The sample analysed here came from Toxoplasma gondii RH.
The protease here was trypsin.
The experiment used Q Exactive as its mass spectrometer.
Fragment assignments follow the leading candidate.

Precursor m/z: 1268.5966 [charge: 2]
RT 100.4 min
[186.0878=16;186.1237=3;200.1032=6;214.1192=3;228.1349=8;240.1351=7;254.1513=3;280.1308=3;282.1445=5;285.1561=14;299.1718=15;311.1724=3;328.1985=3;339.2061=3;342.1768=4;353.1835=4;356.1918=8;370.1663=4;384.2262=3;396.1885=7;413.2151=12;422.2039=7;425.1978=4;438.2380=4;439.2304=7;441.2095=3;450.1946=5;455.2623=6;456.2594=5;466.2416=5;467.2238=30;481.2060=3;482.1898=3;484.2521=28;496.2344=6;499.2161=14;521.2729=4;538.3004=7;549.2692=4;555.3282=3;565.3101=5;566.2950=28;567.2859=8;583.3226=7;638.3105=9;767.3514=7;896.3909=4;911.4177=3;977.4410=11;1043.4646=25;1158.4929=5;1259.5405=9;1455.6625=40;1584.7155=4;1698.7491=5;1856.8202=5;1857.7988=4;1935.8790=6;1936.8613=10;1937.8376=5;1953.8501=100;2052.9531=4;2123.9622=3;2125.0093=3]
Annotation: 425.1978: y3 +FCR, 496.2344: y4 +A, 638.3105: y6 +AA, 767.3514: y7 +E, 896.3909: y8 +E, 1043.4646: y9 +F, 1158.4929: y10 +D, 1259.5405: y11 +T, 1455.6625: y13 +PV, 1584.7155: y14 +E, 1698.7491: y15 +N, 1856.8202: y17 +GT, 977.4410: y18^2+ +P, 2052.9531: y19 +V, 2123.9622: y20 +A, 186.0878: b2 +AN, 285.1561: b3 +V, 413.2151: b4 +Q, 484.2521: b5 +A, 583.3226: b6 +V, 1935.8790: y18-18, 1936.8613: y18-17, 396.1885: b4-17, 466.2416: b5-18, 467.2238: b5-17, 565.3101: b6-18, 566.2950: b6-17, 456.2594: a5, 555.3282: a6, 186.1237: internal NV-28, 200.1032: internal QA, 214.1192: internal NV, 228.1349: internal VQ, 254.1513: internal VPG, 299.1718: internal VQA, 342.1768: internal NVQ, 499.2161: internal PGTNE
Best hit: ANVQAVPGTNEPVTDFEEAAAFCR (98%)
Modifications: none
Calculated mass: 2535.1700 Da
Precursor mass error: +3.4 ppm
Matched intensity: 63%
Cleavages seen: 17 of 23
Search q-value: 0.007
Source protein: pyruvate carboxylase (BN1205_032410, V4YQK1)
Stretches of unproven order: A1-N2, G8-T9, P12-V13, F22-R24